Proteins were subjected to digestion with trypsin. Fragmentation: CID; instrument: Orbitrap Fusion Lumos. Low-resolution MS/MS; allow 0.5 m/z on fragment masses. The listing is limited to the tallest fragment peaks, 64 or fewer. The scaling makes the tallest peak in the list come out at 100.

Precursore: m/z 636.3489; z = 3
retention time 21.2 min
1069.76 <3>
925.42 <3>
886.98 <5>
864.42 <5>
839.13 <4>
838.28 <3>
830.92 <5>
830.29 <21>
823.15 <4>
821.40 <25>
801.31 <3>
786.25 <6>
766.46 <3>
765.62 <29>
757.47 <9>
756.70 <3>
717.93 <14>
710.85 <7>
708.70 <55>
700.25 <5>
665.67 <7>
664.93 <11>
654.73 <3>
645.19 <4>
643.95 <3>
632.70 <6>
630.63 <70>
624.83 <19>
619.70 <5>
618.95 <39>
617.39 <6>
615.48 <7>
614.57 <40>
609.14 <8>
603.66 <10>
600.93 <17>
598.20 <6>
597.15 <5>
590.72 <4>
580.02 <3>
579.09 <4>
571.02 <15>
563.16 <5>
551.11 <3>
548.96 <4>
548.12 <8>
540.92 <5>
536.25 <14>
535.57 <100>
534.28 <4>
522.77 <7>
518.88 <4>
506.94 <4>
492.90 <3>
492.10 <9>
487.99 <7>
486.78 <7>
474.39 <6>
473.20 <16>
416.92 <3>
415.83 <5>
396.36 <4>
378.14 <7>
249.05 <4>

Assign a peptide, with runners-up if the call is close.
M(+15.99)TENSTSAPAAK(+229.16)PK(+229.16)
P(correct): 99%

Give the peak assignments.
249.05 -> b2, 378.14 -> b3, 473.20 -> y2, 474.39 -> y2 13C, 492.10 -> b4, 492.90 -> b4 13C, 535.57 -> y6^2, 571.02 -> y7^2, 579.09 -> b5, 614.57 -> y8^2, 630.63 -> prec-H2O^3, 664.93 -> y9^2, 708.70 -> y10^2, 717.93 -> b12^2, 757.47 -> b13-H2O^2, 765.62 -> y11^2, 830.29 -> y12^2 or y3, 838.28 -> b8, 1069.76 -> y6

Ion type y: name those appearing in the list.
y2, y6, y7, y8, y9, y10 and y11.